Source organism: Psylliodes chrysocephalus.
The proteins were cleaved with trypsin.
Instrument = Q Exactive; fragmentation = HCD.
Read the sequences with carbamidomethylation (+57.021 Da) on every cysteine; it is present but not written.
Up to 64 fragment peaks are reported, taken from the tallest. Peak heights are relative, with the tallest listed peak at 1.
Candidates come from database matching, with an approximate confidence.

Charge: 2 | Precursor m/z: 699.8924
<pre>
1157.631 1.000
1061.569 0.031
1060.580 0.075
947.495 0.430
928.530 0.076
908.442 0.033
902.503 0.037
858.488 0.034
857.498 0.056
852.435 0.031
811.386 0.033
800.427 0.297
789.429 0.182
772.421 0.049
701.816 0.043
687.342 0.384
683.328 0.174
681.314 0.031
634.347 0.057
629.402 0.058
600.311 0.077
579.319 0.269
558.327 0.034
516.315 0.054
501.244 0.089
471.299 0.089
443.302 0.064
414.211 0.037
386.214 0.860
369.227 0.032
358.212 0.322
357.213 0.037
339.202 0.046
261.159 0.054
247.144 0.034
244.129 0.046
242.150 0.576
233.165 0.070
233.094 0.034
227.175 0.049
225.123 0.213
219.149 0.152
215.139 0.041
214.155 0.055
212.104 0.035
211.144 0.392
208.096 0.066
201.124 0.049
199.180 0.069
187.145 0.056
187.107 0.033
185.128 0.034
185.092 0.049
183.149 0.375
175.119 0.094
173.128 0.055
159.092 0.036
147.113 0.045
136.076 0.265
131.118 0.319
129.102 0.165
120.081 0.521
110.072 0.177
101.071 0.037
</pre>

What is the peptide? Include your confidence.
IQPLFISVDPNR
ID confidence: 99%

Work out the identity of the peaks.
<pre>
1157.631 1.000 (y10)
1061.569 0.031 (?)
1060.580 0.075 (y9)
947.495 0.430 (y8)
928.530 0.076 (?)
908.442 0.033 (?)
902.503 0.037 (?)
858.488 0.034 (?)
857.498 0.056 (?)
852.435 0.031 (?)
811.386 0.033 (?)
800.427 0.297 (y7)
789.429 0.182 (?)
772.421 0.049 (?)
701.816 0.043 (?)
687.342 0.384 (y6)
683.328 0.174 (?)
681.314 0.031 (?)
634.347 0.057 (y11-H2O^2+)
629.402 0.058 (?)
600.311 0.077 (y5)
579.319 0.269 (y10^2+)
558.327 0.034 (int PLFIS)
516.315 0.054 (?)
501.244 0.089 (y4)
471.299 0.089 (int PLFI)
443.302 0.064 (?)
414.211 0.037 (?)
386.214 0.860 (y3)
369.227 0.032 (?)
358.212 0.322 (int PLF)
357.213 0.037 (?)
339.202 0.046 (b3)
261.159 0.054 (int LF)
247.144 0.034 (?)
244.129 0.046 (?)
242.150 0.576 (b2)
233.165 0.070 (int LF-CO)
233.094 0.034 (?)
227.175 0.049 (?)
225.123 0.213 (b2-NH3)
219.149 0.152 (?)
215.139 0.041 (?)
214.155 0.055 (a2)
212.104 0.035 (int PN)
211.144 0.392 (int PL)
208.096 0.066 (?)
201.124 0.049 (int IS)
199.180 0.069 (?)
187.145 0.056 (?)
187.107 0.033 (int SV)
185.128 0.034 (?)
185.092 0.049 (?)
183.149 0.375 (int PL-CO)
175.119 0.094 (y1)
173.128 0.055 (int IS-CO)
159.092 0.036 (?)
147.113 0.045 (?)
136.076 0.265 (?)
131.118 0.319 (?)
129.102 0.165 (?)
120.081 0.521 (F immonium)
110.072 0.177 (?)
101.071 0.037 (Q immonium)
</pre>

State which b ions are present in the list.
b2 and b3.

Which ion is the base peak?
Peak at m/z 1157.631, assigned y10: the last 10 residues (PLFISVDPNR), charge 1+.

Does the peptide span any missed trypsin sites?
No site was missed.

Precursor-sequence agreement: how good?
The deviation from the calculated m/z of 699.8906 is +2.5 ppm.